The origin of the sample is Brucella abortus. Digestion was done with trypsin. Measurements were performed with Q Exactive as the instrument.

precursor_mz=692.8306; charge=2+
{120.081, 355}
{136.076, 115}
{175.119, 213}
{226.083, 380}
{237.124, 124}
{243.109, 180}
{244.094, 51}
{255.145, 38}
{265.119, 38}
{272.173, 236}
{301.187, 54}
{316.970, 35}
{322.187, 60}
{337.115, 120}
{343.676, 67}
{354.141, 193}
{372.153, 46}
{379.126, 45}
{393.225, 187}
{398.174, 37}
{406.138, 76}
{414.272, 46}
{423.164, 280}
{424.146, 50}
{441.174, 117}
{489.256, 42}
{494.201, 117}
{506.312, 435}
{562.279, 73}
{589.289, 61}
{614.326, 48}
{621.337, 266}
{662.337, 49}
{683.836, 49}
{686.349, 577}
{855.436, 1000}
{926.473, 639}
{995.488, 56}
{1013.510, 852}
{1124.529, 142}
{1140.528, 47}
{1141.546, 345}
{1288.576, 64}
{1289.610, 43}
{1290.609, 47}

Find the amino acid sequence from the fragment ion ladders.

Precursor m/z 692.8306, charge 2+, neutral mass 1383.647 Da.

y ladder from the C-terminus, baseline water + proton = 19.018:
y1 175.119: +156.101 = R
y2 322.187: +147.068 = F
y3 393.225: +71.038 = A
y4 506.312: +113.087 = L/I
y5 621.337: +115.025 = D
y7 855.436: +234.099 = a mass that would fit A + Y, or F + S, or H + P
y8 926.473: +71.037 = A
y9 1013.510: +87.037 = S
The gap from the last y ion to the whole peptide (MH+) is 371.14, which corresponds to a gap, not read here

With a proton (1.007) as the starting point, the b ladder from the N-terminus reads:
b2 244.094: +243.087 = a mass that would fit D + Q, or E + N, or G + W
b3 372.153: +128.059 = Q

The steps fix [gap 243.087]QSA[gap 234.099]DLAFR, where a mass stands for residues that they leave open. Leu and Ile weigh the same, so both are written L.

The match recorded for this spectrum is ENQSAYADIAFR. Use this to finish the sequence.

- EN: calculated 243.086, observed 243.087
- YA: calculated 234.100, observed 234.099
The peptide's calculated mass is 1383.642 Da.

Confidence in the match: very strong, 99%
Ions assigned: 855.436 = y7 | 1013.510 = y9 | 926.473 = y8 | 506.312 = y4 | 226.083 = b2-18 | 120.081 = imm(F) | 621.337 = y5 | 175.119 = y1 | 354.141 = b3-18 | 393.225 = y3 | 243.109 = internal NQ | 1124.529 = y10-17 | 441.174 = b4-18 | 136.076 = imm(Y) | 562.279 = y10-18^2+ | 322.187 = y2 | 995.488 = y9-18 | 244.094 = b2 | 372.153 = b3